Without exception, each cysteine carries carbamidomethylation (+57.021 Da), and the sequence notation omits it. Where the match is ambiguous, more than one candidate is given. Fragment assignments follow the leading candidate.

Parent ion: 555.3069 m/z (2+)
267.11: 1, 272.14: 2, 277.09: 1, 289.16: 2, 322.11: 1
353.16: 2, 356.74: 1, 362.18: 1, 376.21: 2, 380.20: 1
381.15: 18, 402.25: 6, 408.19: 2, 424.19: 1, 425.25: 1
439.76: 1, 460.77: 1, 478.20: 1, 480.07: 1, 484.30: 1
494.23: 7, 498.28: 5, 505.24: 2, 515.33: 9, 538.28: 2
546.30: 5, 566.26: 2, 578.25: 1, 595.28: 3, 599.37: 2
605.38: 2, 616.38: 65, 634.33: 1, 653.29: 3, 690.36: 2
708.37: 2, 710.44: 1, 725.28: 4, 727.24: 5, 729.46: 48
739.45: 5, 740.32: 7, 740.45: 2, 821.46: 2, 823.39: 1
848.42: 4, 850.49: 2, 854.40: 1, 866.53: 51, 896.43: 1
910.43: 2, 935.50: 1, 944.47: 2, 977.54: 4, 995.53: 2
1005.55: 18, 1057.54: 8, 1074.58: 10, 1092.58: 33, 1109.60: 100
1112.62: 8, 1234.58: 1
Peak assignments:
267.11: int EH
272.14: y2-NH3
289.16: y2
353.16: a3
362.18: int EHI-H2O
380.20: int EHI
381.15: b3
402.25: y3
425.25: y7-NH3^2+
494.23: b4
498.28: y8^2+
515.33: y4
546.30: prec-H2O^2+
578.25: b5-NH3
595.28: b5
616.38: y5
690.36: b6-H2O
708.37: b6
729.46: y6
821.46: b7
866.53: y7
935.50: b8
977.54: y8-H2O
1109.60: prec
Peptide candidates:
#1 NEHITLINR: very strong, 99%
Chemical formula: C47H80N16O15
Calculated mass: 1108.5989 Da
Matched intensity: 70%
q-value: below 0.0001
Measured neutral mass: 1108.599 Da

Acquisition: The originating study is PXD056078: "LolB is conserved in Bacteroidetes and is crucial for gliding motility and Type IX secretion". The sample was obtained from Flavobacterium johnsoniae. Membranes pelleted by ultracentrifugation, inner membrane solubilized with N-lauroylsarcosine; FASP trypsin digestion; nanoElute2 60 min gradient, C18 25 cm column; timsTOF Pro PASEF; PEAKS label-free quantification. The peptides result from digestion with trypsin. Instrument | timsTOF Pro.